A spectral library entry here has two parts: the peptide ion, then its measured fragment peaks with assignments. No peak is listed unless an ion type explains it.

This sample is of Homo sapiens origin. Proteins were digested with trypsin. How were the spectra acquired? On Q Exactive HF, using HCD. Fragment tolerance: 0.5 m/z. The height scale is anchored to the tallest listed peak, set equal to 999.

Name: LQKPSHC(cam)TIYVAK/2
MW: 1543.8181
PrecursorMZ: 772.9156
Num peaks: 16
129.11 999 y1-H2O
136.15 207 imm Y
147.20 334 y1
200.17 109 y2-H2O
218.16 519 y2
225.15 357 b2-NH3
242.16 528 b2
317.21 191 y3
480.37 170 y4
588.53 189 y10²⁺
652.34 175 y11²⁺
694.43 131 y6
854.49 112 y7
1078.60 114 y9
1175.58 483 y10
1176.58 373 y10 M+1
Chance of being right: 99%

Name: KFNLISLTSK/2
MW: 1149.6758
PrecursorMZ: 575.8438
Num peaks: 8
120.20 366 imm F
129.13 999 y1-H2O
147.11 813 y1
217.23 247 y2-NH3
234.13 663 y2
276.14 767 b2
566.79 257 parent-H2O²⁺
798.47 261 b7-H2O
Chance of being right: 99%